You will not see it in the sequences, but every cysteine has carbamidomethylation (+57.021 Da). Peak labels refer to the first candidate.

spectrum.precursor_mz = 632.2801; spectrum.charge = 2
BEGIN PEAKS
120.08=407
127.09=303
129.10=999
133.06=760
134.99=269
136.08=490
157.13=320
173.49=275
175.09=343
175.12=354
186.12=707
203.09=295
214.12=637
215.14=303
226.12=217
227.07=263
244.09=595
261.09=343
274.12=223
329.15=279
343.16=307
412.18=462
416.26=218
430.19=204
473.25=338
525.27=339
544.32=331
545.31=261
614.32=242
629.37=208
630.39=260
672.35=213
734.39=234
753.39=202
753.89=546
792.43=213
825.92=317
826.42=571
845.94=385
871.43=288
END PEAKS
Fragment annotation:
133.06 y1 +N
214.12 b2 +NV
343.16 b3 +E
430.19 b4 +S
614.32 b6 +IA
244.09 y2-18
412.18 b4-18
525.27 b5-18
186.12 a2
329.15 int. AEQ
Best candidate: NVESIAEQMEN, 99%
Precursor mass error: +0.6 ppm | Intensity explained: 31% | Cleavages seen: 5 of 10 | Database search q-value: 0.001 | Taxon: Homo sapiens | Measured neutral mass: 1262.546 Da | Cleavage: one end was not made by the enzyme | Residues whose order the peaks leave open: N1-V2, I5-A6, E7-E10

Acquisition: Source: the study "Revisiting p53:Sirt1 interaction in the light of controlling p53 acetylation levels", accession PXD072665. Material from Homo sapiens was analysed. Conditions of this sample: material: recombinant acetylated p53 with Sirt1; genotype: p53 wild type (tetrameric), acetylated by p300; treatment: Sirt1 deacetylation with NAD+; time: 0 min after Sirt1 addition; extract: ArgC digest. Fragmentation type: HCD.